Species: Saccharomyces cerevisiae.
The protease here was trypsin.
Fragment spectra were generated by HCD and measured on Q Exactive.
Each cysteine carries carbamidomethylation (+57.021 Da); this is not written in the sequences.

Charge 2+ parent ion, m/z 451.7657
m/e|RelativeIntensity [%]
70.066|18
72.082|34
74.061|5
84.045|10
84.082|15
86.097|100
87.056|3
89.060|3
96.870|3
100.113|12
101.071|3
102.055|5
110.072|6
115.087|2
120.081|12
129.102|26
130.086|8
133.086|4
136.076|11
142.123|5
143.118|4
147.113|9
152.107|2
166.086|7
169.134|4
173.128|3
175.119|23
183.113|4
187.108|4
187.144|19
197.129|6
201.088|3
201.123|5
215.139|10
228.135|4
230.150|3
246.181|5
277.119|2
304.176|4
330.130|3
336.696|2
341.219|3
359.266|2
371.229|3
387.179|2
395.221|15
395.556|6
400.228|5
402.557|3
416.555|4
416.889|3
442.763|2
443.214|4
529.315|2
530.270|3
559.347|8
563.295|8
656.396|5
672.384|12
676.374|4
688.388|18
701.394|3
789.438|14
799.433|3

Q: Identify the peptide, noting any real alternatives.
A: LTEAEIVK 0.99

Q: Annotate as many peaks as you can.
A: imm. V (72.082), imm. T (74.061), imm. E-H2O (84.045), imm. K-NH3 (84.082), imm. L/I (86.097), imm. E (102.055), y1-H2O (129.102), y1-NH3 (130.086), y1 (147.113), a2 (187.144), b2-H2O (197.129), internal EA (201.088), b2 (215.139), y2 (246.181), internal EAE (330.130), y3 (359.266), y7 2+ (395.221), precursor-H2O 2+ (442.763), internal EAEI (443.214), y5 (559.347), y6 (688.388), y7 (789.438)

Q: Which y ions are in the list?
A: y1, y2, y3, y5, y6 and y7.

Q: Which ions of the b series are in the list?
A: b2.